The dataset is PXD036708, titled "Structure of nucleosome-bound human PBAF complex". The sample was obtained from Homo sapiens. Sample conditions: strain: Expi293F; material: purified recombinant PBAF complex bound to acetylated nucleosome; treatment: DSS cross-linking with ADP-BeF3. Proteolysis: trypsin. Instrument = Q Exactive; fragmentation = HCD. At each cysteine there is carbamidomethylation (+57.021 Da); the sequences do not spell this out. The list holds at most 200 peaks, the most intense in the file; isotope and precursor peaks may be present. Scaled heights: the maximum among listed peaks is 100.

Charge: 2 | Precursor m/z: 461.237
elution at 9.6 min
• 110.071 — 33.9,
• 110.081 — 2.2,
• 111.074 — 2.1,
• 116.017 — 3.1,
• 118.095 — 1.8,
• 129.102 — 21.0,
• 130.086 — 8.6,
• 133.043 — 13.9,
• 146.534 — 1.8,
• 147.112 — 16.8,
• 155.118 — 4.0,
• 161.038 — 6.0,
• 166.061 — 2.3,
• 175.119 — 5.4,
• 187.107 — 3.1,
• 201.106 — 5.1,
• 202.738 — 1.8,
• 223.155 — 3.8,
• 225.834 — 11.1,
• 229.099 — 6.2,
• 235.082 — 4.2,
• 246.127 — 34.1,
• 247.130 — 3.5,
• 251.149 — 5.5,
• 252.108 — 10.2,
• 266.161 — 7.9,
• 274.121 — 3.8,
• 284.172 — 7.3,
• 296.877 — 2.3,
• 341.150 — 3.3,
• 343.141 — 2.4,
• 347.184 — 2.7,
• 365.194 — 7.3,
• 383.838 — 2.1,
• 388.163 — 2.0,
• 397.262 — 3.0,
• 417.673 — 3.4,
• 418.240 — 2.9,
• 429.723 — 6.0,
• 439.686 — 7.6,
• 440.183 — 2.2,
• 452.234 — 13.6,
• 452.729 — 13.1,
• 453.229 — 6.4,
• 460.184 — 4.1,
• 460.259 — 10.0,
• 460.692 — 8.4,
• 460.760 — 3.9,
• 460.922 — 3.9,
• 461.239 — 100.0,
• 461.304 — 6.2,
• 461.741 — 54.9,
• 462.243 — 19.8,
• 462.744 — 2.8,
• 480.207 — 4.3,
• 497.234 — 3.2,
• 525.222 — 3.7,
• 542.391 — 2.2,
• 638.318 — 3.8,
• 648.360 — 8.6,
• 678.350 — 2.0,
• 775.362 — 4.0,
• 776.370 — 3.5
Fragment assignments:
m/z 461.239: prec^2
m/z 461.741: prec^2+i
m/z 246.127: a2
m/z 110.071: immonium H
m/z 129.102: y1-H2O
m/z 462.243: prec^2+2i
m/z 147.112: y1
m/z 133.043: a1
m/z 452.234: prec-H2O^2
m/z 452.729: prec-NH3^2
m/z 252.108: NH internal
m/z 130.086: y1-NH3
m/z 648.360: y5
m/z 266.161: y2-H2O
m/z 365.194: INH internal
m/z 284.172: y2
m/z 453.229: prec-NH3^2+i
m/z 251.149: HL internal
m/z 775.362: b6
m/z 638.318: b5
m/z 274.121: b2
m/z 223.155: HL-CO internal
m/z 525.222: b4
m/z 247.130: a2+i
m/z 776.370: b6+i
m/z 397.262: y3
m/z 462.744: prec^2+3i
m/z 111.074: immonium H+i
m/z 388.163: b3
Proposed peptides:
1. CINHLHK	almost certain, 99%
Calculated mass: 920.4651 Da
Share of listed intensity explained: 75%
Backbone bonds with an ion: 5 of 6
Source protein: Scaffold attachment factor B1 (SAFB, Q15424)
Position in protein: 463-469
Residues the ladder does not order: C1-I2